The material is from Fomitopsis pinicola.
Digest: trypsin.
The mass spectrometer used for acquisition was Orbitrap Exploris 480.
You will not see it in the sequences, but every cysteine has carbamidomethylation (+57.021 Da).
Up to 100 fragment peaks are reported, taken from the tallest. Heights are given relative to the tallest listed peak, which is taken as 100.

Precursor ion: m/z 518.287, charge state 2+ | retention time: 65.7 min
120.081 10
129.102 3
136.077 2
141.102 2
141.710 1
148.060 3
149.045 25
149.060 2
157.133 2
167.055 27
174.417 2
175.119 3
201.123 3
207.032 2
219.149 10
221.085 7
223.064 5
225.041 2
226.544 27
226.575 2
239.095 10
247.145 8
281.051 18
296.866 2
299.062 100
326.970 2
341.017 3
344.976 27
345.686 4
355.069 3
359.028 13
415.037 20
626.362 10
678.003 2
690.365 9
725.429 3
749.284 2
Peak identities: 120.081 (immonium F) | 175.119 (y1) | 219.149 (a2) | 247.145 (b2) | 345.686 (y6²⁺) | 626.362 (y6-CH4SO) | 690.365 (y6) | 725.429 (y7-CH4SO)
Best hit: FVVPSM[+15.9949]ALR
Match confidence: 0.90
Not ruled out: nothing close
Mods: oxidation on M6 | Molecular formula: C47H78N12O12S | Bond coverage: 3 of 8 | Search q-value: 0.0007 | Neutral mass: 1034.559 Da | Order not shown by the fragments: F1-V2, P4-L8